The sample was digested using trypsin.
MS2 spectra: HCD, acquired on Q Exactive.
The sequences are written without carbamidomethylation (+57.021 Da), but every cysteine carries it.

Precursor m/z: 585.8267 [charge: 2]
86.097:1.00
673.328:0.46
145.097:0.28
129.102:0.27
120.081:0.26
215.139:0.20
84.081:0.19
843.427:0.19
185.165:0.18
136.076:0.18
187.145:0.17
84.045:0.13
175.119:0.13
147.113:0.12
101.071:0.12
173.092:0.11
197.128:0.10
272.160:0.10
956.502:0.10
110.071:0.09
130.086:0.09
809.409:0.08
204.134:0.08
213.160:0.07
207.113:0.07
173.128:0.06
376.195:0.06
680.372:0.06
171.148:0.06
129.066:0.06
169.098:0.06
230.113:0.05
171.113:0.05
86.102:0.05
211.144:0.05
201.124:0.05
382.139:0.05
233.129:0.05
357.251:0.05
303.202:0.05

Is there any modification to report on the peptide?
Modifications to report: none.

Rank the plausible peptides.
ITIGLPAENSR
Match confidence: firm

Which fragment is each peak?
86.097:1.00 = immonium L/I
673.328:0.46 = y6
145.097:0.28 = none
129.102:0.27 = none
120.081:0.26 = none
215.139:0.20 = b2
84.081:0.19 = none
843.427:0.19 = y8
185.165:0.18 = none
136.076:0.18 = none
187.145:0.17 = a2
84.045:0.13 = immonium E-H2O
175.119:0.13 = y1
147.113:0.12 = none
101.071:0.12 = none
173.092:0.11 = none
197.128:0.10 = b2-H2O
272.160:0.10 = internal TIG
956.502:0.10 = y9
110.071:0.09 = none
130.086:0.09 = none
809.409:0.08 = none
204.134:0.08 = none
213.160:0.07 = none
207.113:0.07 = none
173.128:0.06 = none
376.195:0.06 = y3
680.372:0.06 = none
171.148:0.06 = none
129.066:0.06 = none
169.098:0.06 = internal PA
230.113:0.05 = none
171.113:0.05 = internal IG
86.102:0.05 = none
211.144:0.05 = internal LP
201.124:0.05 = none
382.139:0.05 = none
233.129:0.05 = none
357.251:0.05 = none
303.202:0.05 = none

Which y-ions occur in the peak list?
y1, y3, y6, y8 and y9.